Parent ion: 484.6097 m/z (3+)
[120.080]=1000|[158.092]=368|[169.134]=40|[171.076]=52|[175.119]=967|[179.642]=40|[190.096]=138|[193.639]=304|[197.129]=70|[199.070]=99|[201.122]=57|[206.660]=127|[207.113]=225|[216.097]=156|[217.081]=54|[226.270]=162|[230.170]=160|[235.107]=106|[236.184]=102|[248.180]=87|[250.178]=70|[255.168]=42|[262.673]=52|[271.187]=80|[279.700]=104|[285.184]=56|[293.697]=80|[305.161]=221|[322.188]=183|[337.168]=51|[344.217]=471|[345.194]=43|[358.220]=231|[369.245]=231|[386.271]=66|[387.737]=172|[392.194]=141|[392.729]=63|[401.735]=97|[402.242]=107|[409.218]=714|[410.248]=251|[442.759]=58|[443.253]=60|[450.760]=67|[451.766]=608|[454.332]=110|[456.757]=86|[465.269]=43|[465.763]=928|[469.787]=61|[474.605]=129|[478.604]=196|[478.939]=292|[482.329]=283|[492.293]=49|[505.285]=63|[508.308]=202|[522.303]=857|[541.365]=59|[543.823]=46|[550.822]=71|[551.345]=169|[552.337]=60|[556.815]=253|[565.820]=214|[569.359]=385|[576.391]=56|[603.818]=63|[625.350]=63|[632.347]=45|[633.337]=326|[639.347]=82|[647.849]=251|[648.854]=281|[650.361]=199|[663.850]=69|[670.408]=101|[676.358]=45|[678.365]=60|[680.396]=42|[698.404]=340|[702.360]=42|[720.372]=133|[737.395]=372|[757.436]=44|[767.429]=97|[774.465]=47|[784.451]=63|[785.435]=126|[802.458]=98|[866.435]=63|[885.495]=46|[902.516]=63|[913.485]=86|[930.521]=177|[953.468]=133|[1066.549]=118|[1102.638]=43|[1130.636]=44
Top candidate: (tmt)-RLSESQLSFR
Confidence: near certain
Modified residues: a TMT 6/10/11-plex tag on the N-terminus | Elemental formula: C60[13C]4H107N18[15N]O19 | Monoisotopic mass: 1450.8095 Da | Explained intensity: 67% | Backbone bonds with an ion: 9 of 9 | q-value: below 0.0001 | Organism: Homo sapiens | Residues the ladder does not order: none
Fragment assignments: immonium F at 120.080; y1-17 at 158.092; y1 at 175.119; b1^2+ at 193.639; int SE-18 at 199.070; int LS at 201.122; int SF-28 at 207.113; int SQ at 216.097; int SE at 217.081; cleaved tag at 230.170; int SF at 235.107; b2^2+ at 250.178; b3-17^2+ at 285.184; b3^2+ at 293.697; y2-17 at 305.161; y2 at 322.188; b4^2+ at 358.220; b1 at 386.271; y3-17 at 392.194; b5-18^2+ at 392.729; b5^2+ at 401.735; y3 at 409.218; b6-18^2+ at 456.757; b6^2+ at 465.763; precursor-18^3+ at 478.604; precursor-17^3+ at 478.939; b2-17 at 482.329; y4 at 522.303; b8-18^2+ at 556.815; b8^2+ at 565.820; b3-17 at 569.359; y5-18 at 632.347; y5-17 at 633.337; y5 at 650.361; b4-17 at 698.404; y6-17 at 720.372; y6 at 737.395; a5 at 774.465; b5-18 at 784.451; b5-17 at 785.435; b5 at 802.458; y7 at 866.435; b6-17 at 913.485; b6 at 930.521; y8 at 953.468; y9 at 1066.549; a8 at 1102.638; b8 at 1130.636

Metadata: The sample originates from Homo sapiens. Sample conditions: strain: SaOS-2; material: osteosarcoma cells; tmt mix: MST4 overexpression and empty vector control, three replicates each. Proteins were digested with trypsin. These are HCD spectra acquired on Orbitrap Fusion.